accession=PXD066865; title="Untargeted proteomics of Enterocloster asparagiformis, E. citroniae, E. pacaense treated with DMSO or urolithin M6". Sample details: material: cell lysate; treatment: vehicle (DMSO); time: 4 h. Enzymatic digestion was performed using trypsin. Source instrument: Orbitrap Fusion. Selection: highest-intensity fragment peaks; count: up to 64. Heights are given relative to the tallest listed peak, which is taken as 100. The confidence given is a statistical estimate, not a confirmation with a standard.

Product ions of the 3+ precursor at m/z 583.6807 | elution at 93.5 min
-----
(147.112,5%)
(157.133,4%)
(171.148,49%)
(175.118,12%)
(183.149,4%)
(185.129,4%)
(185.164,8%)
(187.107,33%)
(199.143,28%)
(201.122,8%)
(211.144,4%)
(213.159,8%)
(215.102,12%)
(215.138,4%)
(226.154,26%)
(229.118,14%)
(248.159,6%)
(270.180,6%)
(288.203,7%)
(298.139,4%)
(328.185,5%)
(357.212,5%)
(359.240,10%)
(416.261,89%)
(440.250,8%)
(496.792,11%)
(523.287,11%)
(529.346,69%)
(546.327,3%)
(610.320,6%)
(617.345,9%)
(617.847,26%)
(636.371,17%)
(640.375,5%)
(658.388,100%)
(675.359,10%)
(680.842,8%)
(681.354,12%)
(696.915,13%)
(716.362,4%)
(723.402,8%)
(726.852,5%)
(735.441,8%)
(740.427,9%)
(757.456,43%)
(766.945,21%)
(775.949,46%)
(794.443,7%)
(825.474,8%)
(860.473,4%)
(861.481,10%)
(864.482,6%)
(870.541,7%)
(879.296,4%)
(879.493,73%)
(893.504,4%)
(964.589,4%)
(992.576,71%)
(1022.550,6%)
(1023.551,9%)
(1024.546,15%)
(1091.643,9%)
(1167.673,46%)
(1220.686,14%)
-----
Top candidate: VVASPKPAEIVEIGAIR
Match confidence: very strong, 99%
Modified residues: none; Molecular formula: C79H137N21O23; Explained intensity: 79%; Backbone bonds with an ion: 12 of 16; Measured neutral mass: 1748.020 Da
Peak assignments:
y6 658.388
y4 416.261
b9 879.493
b10 992.576
y5 529.346
a2 171.148
y11 1167.673
y15++ 775.949
y7 757.456
b2 199.143
PK internal 226.154
y15-H2O++ 766.945
PKPAEI internal 636.371
VE internal 229.118
b12 1220.686
y13++ 696.915
y1 175.118
PKPAE internal 523.287
b10++ 496.792
b9-H2O 861.481
y3 359.240
b11 1091.643
y14++ 740.427
VE-CO internal 201.122
b9++ 440.250
IV-CO internal 185.164
IV internal 213.159
y8 870.541
y2 288.203
b3 270.180
y6-H2O 640.375
b4 357.212
AI internal 185.129
a10 964.589
PAE internal 298.139
AI-CO internal 157.133
b11++ 546.327